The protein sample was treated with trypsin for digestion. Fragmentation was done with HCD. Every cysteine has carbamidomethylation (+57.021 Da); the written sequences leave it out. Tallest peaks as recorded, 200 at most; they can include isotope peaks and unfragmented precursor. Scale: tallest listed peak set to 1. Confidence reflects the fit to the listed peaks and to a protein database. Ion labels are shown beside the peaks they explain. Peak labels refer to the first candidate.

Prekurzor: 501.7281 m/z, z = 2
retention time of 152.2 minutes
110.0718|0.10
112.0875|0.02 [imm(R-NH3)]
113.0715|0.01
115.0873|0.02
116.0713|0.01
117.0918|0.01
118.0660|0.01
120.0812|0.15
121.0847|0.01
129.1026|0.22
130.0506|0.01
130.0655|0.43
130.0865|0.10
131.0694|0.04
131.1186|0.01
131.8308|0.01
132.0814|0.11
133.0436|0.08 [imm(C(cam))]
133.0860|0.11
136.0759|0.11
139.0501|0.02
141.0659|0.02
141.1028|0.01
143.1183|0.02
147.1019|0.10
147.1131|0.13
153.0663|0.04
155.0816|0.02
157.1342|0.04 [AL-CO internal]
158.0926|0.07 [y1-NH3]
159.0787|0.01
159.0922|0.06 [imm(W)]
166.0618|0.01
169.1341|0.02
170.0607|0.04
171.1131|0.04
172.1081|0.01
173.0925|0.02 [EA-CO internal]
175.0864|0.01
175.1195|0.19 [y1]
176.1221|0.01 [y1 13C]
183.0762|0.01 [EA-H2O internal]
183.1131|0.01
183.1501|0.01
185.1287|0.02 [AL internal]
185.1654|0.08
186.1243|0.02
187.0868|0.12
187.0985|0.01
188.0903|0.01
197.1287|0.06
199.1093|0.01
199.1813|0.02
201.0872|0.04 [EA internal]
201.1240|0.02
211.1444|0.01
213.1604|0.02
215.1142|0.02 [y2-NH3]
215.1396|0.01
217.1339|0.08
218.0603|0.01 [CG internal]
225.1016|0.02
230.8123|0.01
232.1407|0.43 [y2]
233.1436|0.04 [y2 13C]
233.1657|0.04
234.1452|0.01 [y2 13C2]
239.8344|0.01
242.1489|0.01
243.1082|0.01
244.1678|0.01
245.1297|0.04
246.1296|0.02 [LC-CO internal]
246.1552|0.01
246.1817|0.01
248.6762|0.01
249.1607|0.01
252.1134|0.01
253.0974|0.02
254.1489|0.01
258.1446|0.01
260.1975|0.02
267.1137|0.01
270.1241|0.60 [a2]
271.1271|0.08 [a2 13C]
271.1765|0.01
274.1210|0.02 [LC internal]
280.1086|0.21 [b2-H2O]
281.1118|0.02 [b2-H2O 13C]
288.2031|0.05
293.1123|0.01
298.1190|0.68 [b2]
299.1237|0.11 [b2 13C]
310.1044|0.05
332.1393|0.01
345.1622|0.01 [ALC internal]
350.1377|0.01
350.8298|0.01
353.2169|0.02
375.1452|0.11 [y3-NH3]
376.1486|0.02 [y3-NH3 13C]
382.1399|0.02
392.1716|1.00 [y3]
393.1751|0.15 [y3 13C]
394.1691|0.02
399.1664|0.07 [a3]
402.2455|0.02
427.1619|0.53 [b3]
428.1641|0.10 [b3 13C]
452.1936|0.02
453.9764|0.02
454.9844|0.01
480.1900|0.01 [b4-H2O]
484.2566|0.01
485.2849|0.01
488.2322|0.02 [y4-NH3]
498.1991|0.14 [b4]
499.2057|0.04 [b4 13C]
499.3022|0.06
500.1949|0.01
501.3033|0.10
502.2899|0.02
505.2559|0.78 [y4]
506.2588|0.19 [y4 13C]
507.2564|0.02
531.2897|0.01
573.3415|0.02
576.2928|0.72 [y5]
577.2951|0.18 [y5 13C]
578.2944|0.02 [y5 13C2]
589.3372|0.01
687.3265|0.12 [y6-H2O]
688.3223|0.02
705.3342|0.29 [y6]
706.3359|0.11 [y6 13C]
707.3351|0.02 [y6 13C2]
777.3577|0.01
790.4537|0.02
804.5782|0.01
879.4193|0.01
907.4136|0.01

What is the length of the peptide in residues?
Peptide length = 8 residues.

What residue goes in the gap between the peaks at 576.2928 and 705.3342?
The difference is 129.0414, which corresponds to glutamate (E), residue mass 129.0426.

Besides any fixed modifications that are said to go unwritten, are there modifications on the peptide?
Yes. Present: cyclisation to pyroglutamate on the N-terminus.

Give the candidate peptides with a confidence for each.
1. [Gln->pyro-Glu]-QWEALCGR 0.99

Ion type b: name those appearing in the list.
b2, b3 and b4.

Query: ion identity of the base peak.
The signal at m/z 392.1716 is annotated y3: the last 3 residues (CGR), charge 1+.

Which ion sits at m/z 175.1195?
Assignment for m/z 175.1195: y1, i.e. the last residue (R), charge 1+.